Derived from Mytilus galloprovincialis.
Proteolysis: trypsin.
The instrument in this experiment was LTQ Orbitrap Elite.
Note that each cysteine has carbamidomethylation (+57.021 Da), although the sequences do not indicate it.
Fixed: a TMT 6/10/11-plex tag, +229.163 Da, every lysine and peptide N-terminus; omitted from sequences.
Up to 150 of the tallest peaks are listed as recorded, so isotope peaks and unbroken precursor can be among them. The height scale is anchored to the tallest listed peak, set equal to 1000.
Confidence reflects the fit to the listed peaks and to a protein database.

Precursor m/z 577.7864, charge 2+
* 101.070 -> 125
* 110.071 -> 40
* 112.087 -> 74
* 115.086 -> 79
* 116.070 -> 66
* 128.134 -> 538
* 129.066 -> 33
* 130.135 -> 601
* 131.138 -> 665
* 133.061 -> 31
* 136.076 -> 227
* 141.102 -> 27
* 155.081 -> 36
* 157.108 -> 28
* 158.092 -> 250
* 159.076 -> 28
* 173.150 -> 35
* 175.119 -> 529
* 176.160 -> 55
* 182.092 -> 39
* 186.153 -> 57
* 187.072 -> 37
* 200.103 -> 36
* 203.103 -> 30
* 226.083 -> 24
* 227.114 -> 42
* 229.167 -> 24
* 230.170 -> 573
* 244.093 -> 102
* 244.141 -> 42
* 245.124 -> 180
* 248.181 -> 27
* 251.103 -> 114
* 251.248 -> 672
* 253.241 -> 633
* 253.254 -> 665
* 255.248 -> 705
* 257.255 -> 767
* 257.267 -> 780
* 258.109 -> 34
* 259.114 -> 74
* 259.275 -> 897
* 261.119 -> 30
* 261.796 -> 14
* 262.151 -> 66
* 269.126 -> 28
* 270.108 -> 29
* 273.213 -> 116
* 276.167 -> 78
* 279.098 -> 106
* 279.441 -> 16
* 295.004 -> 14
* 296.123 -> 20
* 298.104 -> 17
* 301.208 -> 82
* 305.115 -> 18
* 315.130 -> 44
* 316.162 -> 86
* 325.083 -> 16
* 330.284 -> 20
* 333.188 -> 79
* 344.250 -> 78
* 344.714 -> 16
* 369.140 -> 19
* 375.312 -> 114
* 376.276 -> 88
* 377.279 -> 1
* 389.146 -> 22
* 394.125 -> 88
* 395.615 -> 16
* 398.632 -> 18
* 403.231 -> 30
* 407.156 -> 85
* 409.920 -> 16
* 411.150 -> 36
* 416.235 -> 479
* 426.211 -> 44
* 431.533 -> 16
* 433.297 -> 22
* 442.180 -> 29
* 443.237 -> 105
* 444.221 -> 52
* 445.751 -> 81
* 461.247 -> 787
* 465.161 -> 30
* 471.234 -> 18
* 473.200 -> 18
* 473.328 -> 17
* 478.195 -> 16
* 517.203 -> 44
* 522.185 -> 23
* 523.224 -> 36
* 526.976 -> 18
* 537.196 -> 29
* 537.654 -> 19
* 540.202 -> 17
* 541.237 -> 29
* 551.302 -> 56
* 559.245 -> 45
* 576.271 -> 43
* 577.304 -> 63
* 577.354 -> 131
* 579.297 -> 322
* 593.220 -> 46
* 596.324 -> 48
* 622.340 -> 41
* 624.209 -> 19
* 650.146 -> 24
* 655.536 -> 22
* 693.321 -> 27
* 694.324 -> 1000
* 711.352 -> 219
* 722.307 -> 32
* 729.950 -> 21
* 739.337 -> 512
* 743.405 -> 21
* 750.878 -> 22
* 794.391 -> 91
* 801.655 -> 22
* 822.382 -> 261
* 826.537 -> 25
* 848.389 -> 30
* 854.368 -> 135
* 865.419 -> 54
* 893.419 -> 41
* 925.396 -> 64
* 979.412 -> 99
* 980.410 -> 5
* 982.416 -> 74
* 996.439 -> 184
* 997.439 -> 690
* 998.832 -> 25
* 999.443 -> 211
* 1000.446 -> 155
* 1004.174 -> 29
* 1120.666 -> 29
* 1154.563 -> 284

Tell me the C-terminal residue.
R, that is, arginine.

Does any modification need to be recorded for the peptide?
No reportable modification.

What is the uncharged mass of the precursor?
1153.558 Da, obtained as 2 × (m/z − 1.00728).

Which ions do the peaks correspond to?
y1 +R	175.119
y2 +S	262.151
y3 +A	333.188
y4 +Q	461.247
y6 +YD	739.337
y7 +D	854.368
b1 +A	301.208
b2 +D	416.235
b4 +YD	694.324
b5 +Q	822.382
b6 +A	893.419
y1-H2O	157.108
y1-NH3	158.092
y2-H2O	244.141
y2-NH3	245.124
y3-NH3	316.162
y4-H2O	443.237
y4-NH3	444.221
y5-NH3	559.245
y6-NH3	722.307
a1	273.213
a3	551.302
a5	794.391
p	1154.563
internal DQA	315.130
internal DYD	394.125
internal YDQ	407.156
internal YDQA	478.195
internal DYDQ	522.185
imm(Q)	101.070
imm(R-NH3)	112.087
imm(Y)	136.076
whole tag	230.170
tag reporter	128.134
tag reporter	130.135
tag reporter	131.138

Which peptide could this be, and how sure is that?
ADYDQASR 99%